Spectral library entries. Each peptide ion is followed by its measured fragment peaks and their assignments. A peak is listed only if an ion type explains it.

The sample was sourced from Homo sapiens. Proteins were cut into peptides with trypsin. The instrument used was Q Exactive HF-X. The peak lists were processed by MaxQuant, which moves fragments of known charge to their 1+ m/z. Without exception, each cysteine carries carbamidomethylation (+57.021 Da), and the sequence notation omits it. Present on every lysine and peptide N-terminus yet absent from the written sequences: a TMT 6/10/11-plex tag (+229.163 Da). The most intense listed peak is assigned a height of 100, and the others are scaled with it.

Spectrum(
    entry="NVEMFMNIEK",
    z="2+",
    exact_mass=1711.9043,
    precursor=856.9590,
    mass=[102.055,104.053,120.081,230.171,316.219,344.214,376.277,415.288,443.283,487.307,505.320,544.329,572.326,618.404,703.367,732.448,850.436,1010.558,1141.602,1270.642],
    intensity=[5.7,3.8,13.4,100.0,4.5,22.3,42.5,8.7,10.0,2.7,14.3,2.9,18.6,4.0,11.9,5.5,9.9,3.4,2.4,2.7],
    label=["imm(E)","imm(M)","imm(F)","intact tag","a1","b1","y1","a2","b2","y2-H2O","y2","a3","b3","y3","b4","y4","b5","y6","y7","y8"]
)
Match confidence: 99%

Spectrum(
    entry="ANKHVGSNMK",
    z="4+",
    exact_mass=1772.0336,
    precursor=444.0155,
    mass=[104.053,110.071,230.171,301.208,355.891,359.250,376.277,415.251,507.317,604.334,621.361,708.393,744.515,747.404,748.387,765.414,772.510,881.574,909.569,1008.630,1266.734],
    intensity=[4.1,55.9,96.5,3.6,2.6,2.8,47.7,3.8,17.6,2.1,7.1,4.1,41.0,2.2,3.0,10.1,97.7,88.0,100.0,8.5,5.1],
    label=["imm(M)","imm(H)","intact tag","b1","b6 3+","y1-NH3","y1","b2","y2","y3-NH3","y3","y4","a3","y5-H2O","y5-NH3","y5","b3","a4","b4","b5","b8"]
)
Match confidence: 99%

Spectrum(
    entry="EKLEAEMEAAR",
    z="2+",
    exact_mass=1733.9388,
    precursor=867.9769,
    mass=[102.055,112.087,158.093,175.119,229.130,230.171,246.157,300.168,317.194,331.219,359.214,577.278,688.478,716.473,777.358,829.557,930.605,958.600,1019.484,1029.639,1130.686,1158.681],
    intensity=[4.8,7.7,13.9,67.2,6.6,100.0,6.0,5.0,44.8,14.4,14.1,30.5,4.9,14.4,28.4,8.6,4.9,7.1,10.7,15.6,15.6,61.0],
    label=["imm(E)","imm(R-NH3)","y1-NH3","y1","y2-NH3","intact tag","y2","y3-NH3","y3","a1","b1","y5","a2","b2","y7","b3","a4","b4","y9","b5","a6","b6"]
)
Match confidence: 99%

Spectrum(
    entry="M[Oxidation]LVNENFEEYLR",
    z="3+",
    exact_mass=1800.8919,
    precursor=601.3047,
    mass=[102.055,112.087,120.081,136.076,158.093,175.119,216.098,226.083,230.171,234.124,241.083,244.094,249.124,259.093,262.120,271.177,277.119,288.204,377.207,406.162,422.156,426.293,434.241,451.268,462.296,490.291,525.361,561.365,562.300,580.311,589.360,639.405,691.343,703.403,709.354,768.447,832.443,856.423,882.490,970.465,1196.528,1213.551],
    intensity=[24.5,4.4,100.0,34.7,10.5,49.2,5.5,14.4,55.1,4.4,3.4,11.6,5.7,9.7,8.5,15.5,7.2,12.9,77.6,5.1,3.3,28.4,6.8,31.1,17.5,79.9,23.7,30.6,8.7,46.6,37.9,25.0,11.7,19.6,36.1,15.0,7.1,9.3,4.4,4.1,4.1,3.6],
    label=["imm(E)","imm(R-NH3)","imm(F)","imm(Y)","y1-NH3","y1","int NE-CO","int NE-H2O","intact tag","int NF-CO","int EE-H2O","int NE","int FE-CO","int EE","int NF","y2-NH3","int FE","y2","b1","int FEE","int EEY","b2-CH4SO","y3-NH3","y3","a2","b2","b3-CH4SO","a3","y4-H2O","y4","b3","b4-CH4SO","y5-H2O","b4","y5","b5-CH4SO","b5","y6","b6-CH4SO","y7","y9-NH3","y9"]
)
Match confidence: 99%

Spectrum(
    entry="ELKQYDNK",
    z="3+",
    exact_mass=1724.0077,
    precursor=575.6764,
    mass=[101.071,102.055,136.076,230.171,331.219,359.214,376.277,444.302,472.295,605.347,675.380,768.410,801.561,829.557,879.444,896.471,929.620,957.614,1092.685,1120.680,1235.707,1253.727,1366.817,1725.020],
    intensity=[3.8,2.1,3.4,80.6,7.8,14.4,12.4,1.8,7.5,6.9,2.0,5.9,3.6,6.6,1.8,5.7,6.1,9.0,5.1,3.5,25.0,5.5,5.3,100.0],
    label=["imm(Q)","imm(E)","imm(Y)","intact tag","a1","b1","y1","a2","b2","y3","b7 2+","y4","a3","b3","y5-NH3","y5","a4","b4","a5","b5","b6","y6","y7","precursor"]
)
Match confidence: 99%